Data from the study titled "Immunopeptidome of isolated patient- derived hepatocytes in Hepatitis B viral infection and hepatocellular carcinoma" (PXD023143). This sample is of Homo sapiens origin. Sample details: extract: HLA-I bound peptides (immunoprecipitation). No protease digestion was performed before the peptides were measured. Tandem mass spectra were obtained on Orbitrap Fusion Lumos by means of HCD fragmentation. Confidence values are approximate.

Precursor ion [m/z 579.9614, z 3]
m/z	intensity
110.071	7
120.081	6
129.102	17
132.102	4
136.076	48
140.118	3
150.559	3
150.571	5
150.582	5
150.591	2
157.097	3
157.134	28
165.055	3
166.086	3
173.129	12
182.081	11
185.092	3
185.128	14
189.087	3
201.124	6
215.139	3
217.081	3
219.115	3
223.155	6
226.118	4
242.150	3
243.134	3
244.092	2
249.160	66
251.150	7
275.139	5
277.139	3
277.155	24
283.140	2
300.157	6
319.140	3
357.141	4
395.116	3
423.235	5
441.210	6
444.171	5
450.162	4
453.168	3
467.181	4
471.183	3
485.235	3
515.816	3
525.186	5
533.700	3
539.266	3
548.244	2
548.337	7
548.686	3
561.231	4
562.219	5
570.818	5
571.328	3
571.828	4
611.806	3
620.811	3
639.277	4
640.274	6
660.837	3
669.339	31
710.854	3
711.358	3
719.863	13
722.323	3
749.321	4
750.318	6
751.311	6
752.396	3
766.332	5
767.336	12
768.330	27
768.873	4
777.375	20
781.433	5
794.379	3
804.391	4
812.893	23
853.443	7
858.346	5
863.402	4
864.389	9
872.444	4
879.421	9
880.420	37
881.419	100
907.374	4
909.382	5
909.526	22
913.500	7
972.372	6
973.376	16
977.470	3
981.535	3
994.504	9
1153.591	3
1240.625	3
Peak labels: 120.08 Imm-F, 157.13 a2, 166.09 y1, 185.13 b2, 300.16 b3, 357.14 int. PSGD, 423.24 y3, 485.24 b10-NH3++, 611.81 y11-H2O++, 620.81 y11++, 669.34 y12++, 710.85 y13-H2O++, 711.36 y13-NH3++, 719.86 y13++, 752.40 y6, 777.38 y14++, 812.89 y15++, 853.44 y7, 981.54 y8, 1153.59 y10, 1240.63 y11
Best candidate: IADTPSGDKTSLETRF (very high)
Formula: C74H120N20O28; Theoretical neutral mass: 1736.8581 Da; Mass error: +2.5 ppm; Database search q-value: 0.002; Source protein: Annexin A6 (ANXA6, P08133); Taxon: Homo sapiens